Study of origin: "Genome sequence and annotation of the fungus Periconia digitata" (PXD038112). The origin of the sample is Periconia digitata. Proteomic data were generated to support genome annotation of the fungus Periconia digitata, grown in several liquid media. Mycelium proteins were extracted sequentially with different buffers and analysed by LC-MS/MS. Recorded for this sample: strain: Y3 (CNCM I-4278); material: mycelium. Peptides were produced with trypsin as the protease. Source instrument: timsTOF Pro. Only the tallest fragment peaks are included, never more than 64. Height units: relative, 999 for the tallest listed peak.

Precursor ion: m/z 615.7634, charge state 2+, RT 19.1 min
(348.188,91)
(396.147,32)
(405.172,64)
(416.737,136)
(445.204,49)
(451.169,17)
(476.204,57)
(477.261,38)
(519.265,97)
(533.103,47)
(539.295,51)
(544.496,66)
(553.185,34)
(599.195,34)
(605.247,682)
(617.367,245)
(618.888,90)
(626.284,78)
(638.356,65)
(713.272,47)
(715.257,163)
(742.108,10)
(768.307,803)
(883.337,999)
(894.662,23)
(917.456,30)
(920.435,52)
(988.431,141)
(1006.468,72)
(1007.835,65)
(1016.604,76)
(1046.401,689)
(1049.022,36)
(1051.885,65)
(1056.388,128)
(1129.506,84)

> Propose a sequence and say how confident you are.
1. ALYDYEADDR 99%

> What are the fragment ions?
405.172 y3
476.204 y4
605.247 y5
768.307 y6
883.337 y7
1046.401 y8
348.188 b3
626.284 b5
1056.388 b9
445.204 b4-H2O

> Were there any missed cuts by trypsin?
No missed cleavages.

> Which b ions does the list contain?
b3, b5 and b9.